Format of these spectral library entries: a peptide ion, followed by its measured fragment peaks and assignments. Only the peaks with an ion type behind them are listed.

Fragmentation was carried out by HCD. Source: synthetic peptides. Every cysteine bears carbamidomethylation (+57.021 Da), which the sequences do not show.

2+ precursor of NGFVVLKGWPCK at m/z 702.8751
120.081 (67%) "F immonium" / 129.102 (38%) "y1-H2O" / 130.086 (9%) "y1-NH3" / 133.043 (3%) "C(cam) immonium" / 144.077 (10%) "a2" /
147.113 (16%) "y1" / 159.091 (3%) "W immonium" / 172.071 (41%) "b2" / 177.101 (6%) "GF-CO internal" / 199.144 (6%) "VV internal" /
205.097 (9%) "GF internal" / 219.149 (5%) "FV-CO internal" / 242.186 (7%) "LK internal" / 244.107 (4%) "GW internal" / 247.143 (7%) "FV internal" /
258.090 (28%) "PC internal" / 289.130 (4%) "y2-H2O" / 290.115 (3%) "y2-NH3" / 291.144 (8%) "a3" / 301.129 (6%) "b3-H2O" /
302.113 (13%) "b3-NH3" / 304.164 (9%) "GFV internal" / 307.143 (25%) "y2" / 319.139 (92%) "b3" / 372.201 (6%) "KGW internal" /
386.183 (9%) "y3-H2O" / 398.273 (3%) "VLKG internal" / 400.198 (5%) "b4-H2O" / 401.181 (8%) "b4-NH3" / 404.195 (100%) "y3" /
418.207 (19%) "b4" / 485.284 (3%) "LKGW internal" / 500.253 (6%) "b5-NH3" / 517.275 (4%) "b5" / 590.277 (9%) "y4" /
647.295 (25%) "y5" / 775.391 (21%) "y6" / 815.476 (4%) "b8" / 888.477 (19%) "y7" / 987.542 (20%) "y8" /
1086.613 (11%) "y9"
How sure: confident, 99%